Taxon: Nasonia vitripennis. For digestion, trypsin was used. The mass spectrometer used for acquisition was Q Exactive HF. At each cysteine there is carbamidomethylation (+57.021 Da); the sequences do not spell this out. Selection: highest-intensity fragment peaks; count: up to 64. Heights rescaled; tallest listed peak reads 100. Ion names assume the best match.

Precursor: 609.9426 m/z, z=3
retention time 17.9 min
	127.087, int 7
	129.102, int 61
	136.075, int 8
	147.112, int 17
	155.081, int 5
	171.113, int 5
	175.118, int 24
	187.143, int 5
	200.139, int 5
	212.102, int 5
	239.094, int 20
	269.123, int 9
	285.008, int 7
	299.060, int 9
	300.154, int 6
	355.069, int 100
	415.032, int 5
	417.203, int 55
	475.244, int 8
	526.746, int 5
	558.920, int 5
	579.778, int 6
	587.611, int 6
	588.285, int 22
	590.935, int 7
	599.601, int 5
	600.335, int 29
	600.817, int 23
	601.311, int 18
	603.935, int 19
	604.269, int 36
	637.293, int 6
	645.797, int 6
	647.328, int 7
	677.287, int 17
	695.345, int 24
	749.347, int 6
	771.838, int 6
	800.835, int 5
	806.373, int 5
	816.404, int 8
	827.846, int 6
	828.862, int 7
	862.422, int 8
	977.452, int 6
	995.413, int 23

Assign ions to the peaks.
y1 (175.118), y3 (475.244), y6²⁺ (417.203), y9²⁺ (588.285), y10²⁺ (645.797), y16³⁺ (590.935), b2 (155.081), b3 (212.102), b4 (269.123), b11 (995.413), b14²⁺ (677.287), y13-NH3²⁺ (771.838), y15-NH3²⁺ (828.862), a2 (127.087), prec-H2O³⁺ (603.935), prec-NH3³⁺ (604.269)

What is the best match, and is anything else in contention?
GPGGPGDDRGESRDWNR
Probability correct: 99%